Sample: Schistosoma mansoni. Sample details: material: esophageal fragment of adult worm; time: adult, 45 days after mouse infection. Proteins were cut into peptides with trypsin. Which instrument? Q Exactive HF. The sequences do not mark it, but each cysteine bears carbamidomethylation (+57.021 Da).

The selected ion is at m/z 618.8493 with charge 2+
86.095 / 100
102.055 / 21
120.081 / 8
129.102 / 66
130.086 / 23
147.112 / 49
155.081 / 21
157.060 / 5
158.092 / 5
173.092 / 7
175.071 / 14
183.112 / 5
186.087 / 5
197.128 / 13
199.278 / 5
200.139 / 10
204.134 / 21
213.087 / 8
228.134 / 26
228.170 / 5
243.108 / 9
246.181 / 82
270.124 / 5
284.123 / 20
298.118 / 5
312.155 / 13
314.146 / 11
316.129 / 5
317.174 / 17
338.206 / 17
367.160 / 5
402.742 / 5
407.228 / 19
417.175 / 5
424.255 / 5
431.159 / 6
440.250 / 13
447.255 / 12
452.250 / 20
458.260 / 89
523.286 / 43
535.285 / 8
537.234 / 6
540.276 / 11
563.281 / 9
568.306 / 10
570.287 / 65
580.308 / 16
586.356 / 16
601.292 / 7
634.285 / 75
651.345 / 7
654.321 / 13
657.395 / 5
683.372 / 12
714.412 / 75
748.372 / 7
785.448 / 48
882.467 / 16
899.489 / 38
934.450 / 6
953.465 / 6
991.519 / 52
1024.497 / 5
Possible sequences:
1. (-17.03)-QLLNAGAKPDVK | 99%
Chemical formula: C55H93N15O17; Monoisotopic mass: 1235.6874 Da; Precursor mass error: -2.7 ppm; Share of listed intensity explained: 67%; Order not shown by the fragments: Q1-L3, P9-D10
Peaks accounted for:
y1+: 147.112
y2+: 246.181
y4+: 458.260
y5+: 586.356
y6+: 657.395
y7+: 714.412
y8+: 785.448
y9+: 899.489
b3+: 338.206
b4+: 452.250
b5+: 523.286
b6+: 580.308
b7+: 651.345
b10+: 991.519
y1-H2O+: 129.102
y1-NH3+: 130.086
y2-H2O+: 228.170
y4-H2O+: 440.250
y9-NH3+: 882.467
b6-NH3+: 563.281
a2+: 197.128
a4+: 424.255
internal NA-CO: 158.092
internal NA: 186.087
internal AK: 200.139
internal PD: 213.087
internal LN: 228.134
internal NAG: 243.108
internal PDV: 312.155
internal NAGA: 314.146
immonium L/I: 86.095